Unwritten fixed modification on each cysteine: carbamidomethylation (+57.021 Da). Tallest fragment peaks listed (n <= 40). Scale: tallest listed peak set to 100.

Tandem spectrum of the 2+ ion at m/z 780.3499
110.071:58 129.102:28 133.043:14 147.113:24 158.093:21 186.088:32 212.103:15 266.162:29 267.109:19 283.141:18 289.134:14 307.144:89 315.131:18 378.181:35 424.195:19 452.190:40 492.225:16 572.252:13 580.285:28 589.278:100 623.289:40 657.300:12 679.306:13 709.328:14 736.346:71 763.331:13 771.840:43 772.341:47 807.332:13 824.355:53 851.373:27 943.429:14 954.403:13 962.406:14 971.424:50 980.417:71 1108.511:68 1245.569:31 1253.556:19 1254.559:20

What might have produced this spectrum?
NAEHKEDFPNACK 0.99

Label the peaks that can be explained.
y5 = 589.28, y2 = 307.14, y6 = 736.35, y8 = 980.42, y9 = 1108.51, imm H = 110.07, b7 = 824.36, b8 = 971.42, prec-NH3(2+)+i = 772.34, prec-NH3(2+) = 771.84, y10(2+) = 623.29, b4 = 452.19, y3 = 378.18, b2 = 186.09, y10 = 1245.57, int. HK = 266.16, y1-H2O = 129.10, b5 = 580.29, y7 = 851.37, y1 = 147.11, a2 = 158.09, b11+i = 1254.56, int. EH = 267.11, b11 = 1253.56, a4 = 424.20, int. PNA = 283.14, b3 = 315.13, y4 = 492.23, int. PN = 212.10, imm C(cam) = 133.04, a8 = 943.43, b6 = 709.33, y8-H2O = 962.41, y2-H2O = 289.13, y5-NH3 = 572.25, b7-NH3 = 807.33, b8-NH3 = 954.40

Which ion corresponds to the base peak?
The m/z 589.278 peak is y5, meaning the last 5 residues (PNACK), charge 1+.

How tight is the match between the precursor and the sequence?
The computed m/z is 780.3490; the error is therefore +1.2 ppm.

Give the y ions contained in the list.
y1, y2, y3, y4, y5, y6, y7, y8, y9 and y10.

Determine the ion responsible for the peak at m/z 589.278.
m/z 589.278 represents y5, namely the last 5 residues (PNACK), charge 1+.